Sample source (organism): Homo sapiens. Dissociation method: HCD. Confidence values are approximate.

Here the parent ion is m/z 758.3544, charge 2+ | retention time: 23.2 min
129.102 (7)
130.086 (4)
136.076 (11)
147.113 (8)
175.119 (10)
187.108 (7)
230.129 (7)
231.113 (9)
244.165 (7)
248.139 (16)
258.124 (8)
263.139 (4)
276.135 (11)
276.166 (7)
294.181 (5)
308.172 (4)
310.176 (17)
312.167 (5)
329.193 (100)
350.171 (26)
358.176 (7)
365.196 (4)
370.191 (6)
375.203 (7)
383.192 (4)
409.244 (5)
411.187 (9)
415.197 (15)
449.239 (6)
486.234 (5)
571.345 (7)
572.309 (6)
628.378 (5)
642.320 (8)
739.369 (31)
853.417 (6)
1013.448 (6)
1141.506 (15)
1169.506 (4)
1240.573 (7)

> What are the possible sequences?
QFVGAC[+57.0215]NPPTDPGR 0.99

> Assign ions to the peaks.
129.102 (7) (none)
130.086 (4) (none)
136.076 (11) (none)
147.113 (8) (none)
175.119 (10) (y1)
187.108 (7) (none)
230.129 (7) (none)
231.113 (9) (none)
244.165 (7) (none)
248.139 (16) (a2)
258.124 (8) (b2-H2O)
263.139 (4) (none)
276.135 (11) (b2)
276.166 (7) (none)
294.181 (5) (none)
308.172 (4) (none)
310.176 (17) (none)
312.167 (5) (y3-NH3)
329.193 (100) (y3)
350.171 (26) (none)
358.176 (7) (b3-NH3)
365.196 (4) (none)
370.191 (6) (y7++)
375.203 (7) (b3)
383.192 (4) (none)
409.244 (5) (none)
411.187 (9) (int(PPTD))
415.197 (15) (b4-NH3)
449.239 (6) (none)
486.234 (5) (b5-NH3)
571.345 (7) (none)
572.309 (6) (none)
628.378 (5) (none)
642.320 (8) (y6)
739.369 (31) (y7)
853.417 (6) (y8)
1013.448 (6) (y9)
1141.506 (15) (y11)
1169.506 (4) (b11-H2O)
1240.573 (7) (y12)

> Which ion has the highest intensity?
At m/z 329.193 the ion is y3, which denotes the last 3 residues (PGR), charge 1+.